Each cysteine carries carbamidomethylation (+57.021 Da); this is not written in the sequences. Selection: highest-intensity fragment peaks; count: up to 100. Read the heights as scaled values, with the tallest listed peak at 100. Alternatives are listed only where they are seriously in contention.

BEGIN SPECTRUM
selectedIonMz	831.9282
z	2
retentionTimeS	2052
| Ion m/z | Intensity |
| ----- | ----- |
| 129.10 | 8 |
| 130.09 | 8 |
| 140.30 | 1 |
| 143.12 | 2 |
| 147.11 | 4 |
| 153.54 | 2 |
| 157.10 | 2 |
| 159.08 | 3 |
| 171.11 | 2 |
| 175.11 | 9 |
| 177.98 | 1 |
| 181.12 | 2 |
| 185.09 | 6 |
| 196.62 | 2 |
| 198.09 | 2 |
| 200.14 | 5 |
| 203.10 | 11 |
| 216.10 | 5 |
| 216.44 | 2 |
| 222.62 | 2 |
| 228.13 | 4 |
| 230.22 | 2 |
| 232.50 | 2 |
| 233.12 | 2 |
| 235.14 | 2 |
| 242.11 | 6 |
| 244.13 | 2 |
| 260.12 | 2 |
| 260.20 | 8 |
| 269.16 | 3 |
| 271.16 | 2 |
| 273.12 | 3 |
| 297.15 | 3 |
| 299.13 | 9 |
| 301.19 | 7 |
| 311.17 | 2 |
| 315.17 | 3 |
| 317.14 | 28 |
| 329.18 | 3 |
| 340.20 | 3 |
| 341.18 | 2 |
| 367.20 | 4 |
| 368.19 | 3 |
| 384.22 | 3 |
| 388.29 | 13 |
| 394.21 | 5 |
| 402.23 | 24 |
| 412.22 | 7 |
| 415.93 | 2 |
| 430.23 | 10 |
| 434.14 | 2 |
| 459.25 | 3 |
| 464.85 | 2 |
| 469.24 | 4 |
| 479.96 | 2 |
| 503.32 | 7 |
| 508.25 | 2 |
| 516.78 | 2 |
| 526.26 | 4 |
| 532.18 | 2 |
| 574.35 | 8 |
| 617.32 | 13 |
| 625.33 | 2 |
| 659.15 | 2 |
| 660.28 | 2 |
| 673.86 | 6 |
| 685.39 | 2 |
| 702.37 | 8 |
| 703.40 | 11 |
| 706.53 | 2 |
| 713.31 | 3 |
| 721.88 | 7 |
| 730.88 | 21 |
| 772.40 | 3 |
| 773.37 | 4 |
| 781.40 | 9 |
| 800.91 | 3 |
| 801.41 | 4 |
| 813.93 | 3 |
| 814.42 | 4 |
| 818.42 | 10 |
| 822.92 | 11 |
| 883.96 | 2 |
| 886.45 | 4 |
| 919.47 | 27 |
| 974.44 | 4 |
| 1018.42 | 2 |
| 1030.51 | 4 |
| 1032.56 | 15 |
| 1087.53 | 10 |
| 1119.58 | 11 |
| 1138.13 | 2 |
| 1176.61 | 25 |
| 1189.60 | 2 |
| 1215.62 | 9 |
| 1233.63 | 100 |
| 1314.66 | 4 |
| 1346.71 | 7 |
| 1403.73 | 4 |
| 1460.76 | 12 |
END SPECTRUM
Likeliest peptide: TTGGIGGSLTDEADKLK
Probability: 99%
Share of listed intensity explained: 78%
Bonds covered: 16 of 16
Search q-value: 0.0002
Termini: one end was not made by the enzyme
Residues the ladder does not order: none
Peak annotations: y12 at 1233.63, b4 at 317.14, y8 at 919.47, y11 at 1176.61, a5 at 402.23, y15²⁺ at 730.88, y9 at 1032.56, y12²⁺ at 617.32, y3 at 388.29, y15 at 1460.76, prec-H2O²⁺ at 822.92, b2 at 203.10, y10 at 1119.58, y6 at 703.40, b5 at 430.23, y7 at 818.42, y12-H2O at 1215.62, b4-H2O at 299.13, a2 at 175.11, y16²⁺ at 781.40, y5 at 574.35, y1-H2O at 129.10, y14²⁺ at 702.37, y1-NH3 at 130.09, y2 at 260.20, b5-H2O at 412.22, y13 at 1346.71, y15-H2O²⁺ at 721.88, y4 at 503.32, b2-H2O at 185.09, b3-H2O at 242.11, y13²⁺ at 673.86, internal TGG at 216.10, b6-H2O at 469.24, y1 at 147.11, b7-H2O at 526.26, y14 at 1403.73, internal GGI at 228.13, internal ADK at 315.17, y16-H2O²⁺ at 772.40, internal TGGI at 329.18, internal TG at 159.08, y6-H2O at 685.39, y9²⁺ at 516.78, internal GI-CO at 143.12, b3 at 260.12, internal TGG-H2O at 198.09, internal GI at 171.11, internal DK at 244.13

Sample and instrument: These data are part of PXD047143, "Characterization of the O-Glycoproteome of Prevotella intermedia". Sample from Prevotella intermedia ATCC 25611 = DSM 20706. Sample conditions: strain: ATCC 25611. The protease used was trypsin. Instrument: Orbitrap Fusion Lumos.